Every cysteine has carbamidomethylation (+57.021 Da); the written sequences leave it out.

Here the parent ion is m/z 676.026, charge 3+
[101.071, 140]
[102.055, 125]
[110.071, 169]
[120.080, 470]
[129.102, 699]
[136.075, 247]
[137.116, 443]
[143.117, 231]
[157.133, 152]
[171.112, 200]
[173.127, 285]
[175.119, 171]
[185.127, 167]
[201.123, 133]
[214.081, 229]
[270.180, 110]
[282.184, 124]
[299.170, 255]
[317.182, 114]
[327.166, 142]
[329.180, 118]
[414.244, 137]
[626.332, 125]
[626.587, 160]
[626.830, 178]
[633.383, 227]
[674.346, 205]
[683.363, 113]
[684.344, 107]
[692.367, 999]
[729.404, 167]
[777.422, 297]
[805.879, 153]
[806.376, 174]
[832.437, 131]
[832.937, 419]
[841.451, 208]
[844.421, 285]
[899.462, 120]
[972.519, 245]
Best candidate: GSSIQGLPTNVKDQVQQAR
Estimated confidence: probable
Calculated mass: 2025.0603 Da | Share of listed intensity explained: 43% | Organism: Homo sapiens | Neutral mass: 2025.056 Da
Identified fragments: imm. Q = 101.071, y1 = 175.119, b3-H2O = 214.081, int(IQG) = 299.170, b4-H2O = 327.166, int(SIQ) = 329.180, y12-H2O^2 = 683.363, y12^2 = 692.367, y6 = 729.404, y14^2 = 777.422, y15-H2O^2 = 832.437, y15-NH3^2 = 832.937, b9 = 841.451, y7 = 844.421, y8 = 972.519

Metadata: Origin (species): Homo sapiens. Experimental condition: material: cell lysate; method: SILAC, Q Exactive; silac pair: MCF-10A vs MCF-7. Which fragmentation method? HCD.